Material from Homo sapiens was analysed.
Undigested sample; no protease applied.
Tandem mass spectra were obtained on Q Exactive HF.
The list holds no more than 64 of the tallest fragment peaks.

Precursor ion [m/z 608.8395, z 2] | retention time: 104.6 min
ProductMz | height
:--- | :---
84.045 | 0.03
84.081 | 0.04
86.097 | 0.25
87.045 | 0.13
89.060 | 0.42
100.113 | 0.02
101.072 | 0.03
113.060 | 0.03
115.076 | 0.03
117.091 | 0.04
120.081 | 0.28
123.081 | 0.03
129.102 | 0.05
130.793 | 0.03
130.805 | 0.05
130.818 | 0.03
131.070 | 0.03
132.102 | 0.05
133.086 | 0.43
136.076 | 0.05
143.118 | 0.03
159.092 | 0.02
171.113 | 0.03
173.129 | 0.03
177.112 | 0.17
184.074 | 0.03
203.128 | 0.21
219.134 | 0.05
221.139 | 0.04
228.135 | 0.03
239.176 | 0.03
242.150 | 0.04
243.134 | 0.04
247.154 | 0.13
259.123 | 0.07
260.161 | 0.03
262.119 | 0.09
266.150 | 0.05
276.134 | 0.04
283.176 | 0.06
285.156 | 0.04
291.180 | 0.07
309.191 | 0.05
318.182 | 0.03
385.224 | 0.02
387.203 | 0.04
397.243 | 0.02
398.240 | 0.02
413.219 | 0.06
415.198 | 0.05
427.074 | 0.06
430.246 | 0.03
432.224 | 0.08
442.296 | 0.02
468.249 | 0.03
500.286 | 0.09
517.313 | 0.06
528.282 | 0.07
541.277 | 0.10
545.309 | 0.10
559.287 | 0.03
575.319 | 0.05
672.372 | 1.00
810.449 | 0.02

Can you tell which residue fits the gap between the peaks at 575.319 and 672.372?
It works out to 97.053, which fits proline (P) (residue mass 97.053).

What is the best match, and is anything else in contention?
GLFNIPPAFQL - near certain, 99%

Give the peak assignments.
y(6) (672.372); imm F (120.081); imm L/I (86.097); b(5) (545.309); int PPAFQ (541.277); b(4) (432.224); b(5)-NH3 (528.282); int PPAF (413.219); a(5) (517.313); int PPA (266.150); y(1) (132.102); y(5) (575.319); b(4)-NH3 (415.198); y(2)-H2O (242.150); y(2)-NH3 (243.134); imm Q-NH3 (84.045); b(2) (171.113); b(3) (318.182); imm Q (101.072); y(2) (260.161); a(2) (143.118); b(8) (810.449)

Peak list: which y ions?
y1, y2, y5 and y6.

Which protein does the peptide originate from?
Cytochrome P450 2S1 (CYP2S1, Q96SQ9), residues 480 to 490.

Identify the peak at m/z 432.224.
m/z 432.224: b(4), the first 4 residues (GLFN), charge 1+.

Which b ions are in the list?
b2, b3, b4, b5 and b8.